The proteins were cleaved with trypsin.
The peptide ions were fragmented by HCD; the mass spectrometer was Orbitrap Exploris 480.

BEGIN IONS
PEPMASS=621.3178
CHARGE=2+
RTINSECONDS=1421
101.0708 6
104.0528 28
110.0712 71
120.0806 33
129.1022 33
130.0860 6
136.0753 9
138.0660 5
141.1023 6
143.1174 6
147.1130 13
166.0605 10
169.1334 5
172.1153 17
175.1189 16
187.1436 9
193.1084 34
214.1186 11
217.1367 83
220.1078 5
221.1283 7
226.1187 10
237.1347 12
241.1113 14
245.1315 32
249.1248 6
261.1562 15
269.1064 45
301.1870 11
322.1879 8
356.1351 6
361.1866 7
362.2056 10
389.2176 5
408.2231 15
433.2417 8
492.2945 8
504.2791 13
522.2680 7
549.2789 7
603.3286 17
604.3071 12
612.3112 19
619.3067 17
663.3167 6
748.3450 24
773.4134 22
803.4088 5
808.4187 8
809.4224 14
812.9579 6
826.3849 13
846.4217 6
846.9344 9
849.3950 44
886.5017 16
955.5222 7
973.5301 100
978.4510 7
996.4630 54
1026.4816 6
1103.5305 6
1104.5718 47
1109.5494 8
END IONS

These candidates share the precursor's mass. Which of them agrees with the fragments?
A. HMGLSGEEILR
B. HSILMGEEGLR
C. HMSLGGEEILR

The answer is C, HMSLGGEEILR.

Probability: 0.99
Explained peaks: 104.0528 -> Imm-M; 110.0712 -> Imm-H; 175.1189 -> y1; 241.1113 -> a2; 269.1064 -> b2; 356.1351 -> b3; 612.3112 -> parent-H2O^2; 773.4134 -> y7; 886.5017 -> y8; 955.5222 -> y9-H2O; 973.5301 -> y9; 1104.5718 -> y10